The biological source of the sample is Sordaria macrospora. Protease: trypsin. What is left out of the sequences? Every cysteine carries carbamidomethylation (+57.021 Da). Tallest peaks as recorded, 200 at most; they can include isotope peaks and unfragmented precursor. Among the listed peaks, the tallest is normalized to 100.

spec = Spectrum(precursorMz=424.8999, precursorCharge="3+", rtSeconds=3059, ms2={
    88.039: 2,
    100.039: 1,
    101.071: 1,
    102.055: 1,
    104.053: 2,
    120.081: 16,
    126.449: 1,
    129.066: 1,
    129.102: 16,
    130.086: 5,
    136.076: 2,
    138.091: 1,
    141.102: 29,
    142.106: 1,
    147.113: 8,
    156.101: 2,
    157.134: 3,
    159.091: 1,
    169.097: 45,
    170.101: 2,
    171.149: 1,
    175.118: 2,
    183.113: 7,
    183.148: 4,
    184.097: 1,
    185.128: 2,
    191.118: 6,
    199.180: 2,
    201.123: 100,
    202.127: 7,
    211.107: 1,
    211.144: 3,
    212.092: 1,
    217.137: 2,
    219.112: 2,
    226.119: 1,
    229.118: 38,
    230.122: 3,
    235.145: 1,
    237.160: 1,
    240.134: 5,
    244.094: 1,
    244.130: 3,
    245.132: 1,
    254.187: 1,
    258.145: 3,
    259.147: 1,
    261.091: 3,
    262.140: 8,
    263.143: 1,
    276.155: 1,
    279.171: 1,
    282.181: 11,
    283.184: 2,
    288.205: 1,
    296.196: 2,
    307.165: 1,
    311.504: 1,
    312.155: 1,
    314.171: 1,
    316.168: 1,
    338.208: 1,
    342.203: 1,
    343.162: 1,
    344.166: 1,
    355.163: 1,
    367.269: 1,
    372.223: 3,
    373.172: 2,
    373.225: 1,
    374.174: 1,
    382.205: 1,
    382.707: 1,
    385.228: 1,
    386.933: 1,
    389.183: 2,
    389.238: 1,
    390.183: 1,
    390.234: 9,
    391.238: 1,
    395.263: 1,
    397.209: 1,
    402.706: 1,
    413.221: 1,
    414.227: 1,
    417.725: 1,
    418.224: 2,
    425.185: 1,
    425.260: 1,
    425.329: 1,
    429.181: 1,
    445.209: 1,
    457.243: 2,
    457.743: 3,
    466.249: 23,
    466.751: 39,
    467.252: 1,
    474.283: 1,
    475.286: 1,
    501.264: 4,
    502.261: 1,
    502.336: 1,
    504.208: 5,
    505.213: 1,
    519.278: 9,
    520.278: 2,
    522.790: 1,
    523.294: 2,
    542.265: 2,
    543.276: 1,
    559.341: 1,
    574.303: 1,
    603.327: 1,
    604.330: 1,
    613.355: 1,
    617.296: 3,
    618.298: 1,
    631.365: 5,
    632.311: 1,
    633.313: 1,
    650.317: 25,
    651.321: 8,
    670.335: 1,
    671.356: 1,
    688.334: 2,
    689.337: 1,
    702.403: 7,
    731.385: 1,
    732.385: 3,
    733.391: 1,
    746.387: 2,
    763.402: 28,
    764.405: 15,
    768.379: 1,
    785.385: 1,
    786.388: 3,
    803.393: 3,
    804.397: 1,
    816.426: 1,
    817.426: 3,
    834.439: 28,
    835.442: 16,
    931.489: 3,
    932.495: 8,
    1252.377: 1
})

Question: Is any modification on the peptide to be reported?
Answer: No modification to report.

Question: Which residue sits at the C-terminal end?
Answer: K (lysine).

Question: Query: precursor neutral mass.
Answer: 1271.678 Da. Working: subtract the proton mass 1.00728 from the m/z, then multiply by 3.

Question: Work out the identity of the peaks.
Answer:
201.123 a2
169.097 int. PA
229.118 b2
141.102 int. PA-CO
834.439 y7
763.402 y6
650.317 y5
466.249 y8^2
129.102 y1-H2O
835.442 y7 isotope
764.405 y6 isotope
282.181 int. IPA
390.234 y3
519.278 y4
651.321 y5 isotope
262.140 y2
147.113 y1
202.127 a2 isotope
240.134 int. EK-H2O
130.086 y1-NH3
501.264 y4-H2O
183.148 int. IP-CO
230.122 b2 isotope
258.145 int. EK
931.489 y8
261.091 int. ME
372.223 y3-H2O
244.130 y2-H2O
157.134 int. AI-CO
211.144 int. IP
457.243 y8-H2O^2
389.183 int. MEK
88.039 a1
373.172 int. EKD
542.265 int. PAIME
185.128 int. AI
283.184 int. IPA isotope
217.137 int. IM-CO
520.278 y4 isotope
104.053 immonium M
170.101 int. PA isotope
102.055 immonium E
245.132 int. IM
632.311 y5-H2O
391.238 y3 isotope
316.168 int. AIM
445.209 int. AIME
413.221 int. PAIM
342.203 b3
816.426 y7-H2O
522.790 y9^2
355.163 int. EKD-H2O
263.143 y2 isotope
374.174 int. IME
211.107 b2-H2O
382.205 y6^2
417.725 y7^2
395.263 int. LIPA
142.106 int. PA-CO isotope
414.227 int. PAIM isotope
633.313 y5-H2O isotope
390.183 int. MEK isotope
259.147 int. EK isotope
373.225 y3-H2O isotope

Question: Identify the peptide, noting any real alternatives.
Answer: DLIPAIMEKDK (confidence 99%)

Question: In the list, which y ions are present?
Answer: y1, y2, y3, y4, y5, y6, y7, y8 and y9.

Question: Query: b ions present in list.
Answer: b2 and b3.

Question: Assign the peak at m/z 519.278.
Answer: m/z 519.278 is assigned as y4, that is, the last 4 residues (EKDK), charge 1+.

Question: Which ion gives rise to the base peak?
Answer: At m/z 201.123 the ion is a2, which denotes the first 2 residues (DL), charge 1+, minus CO.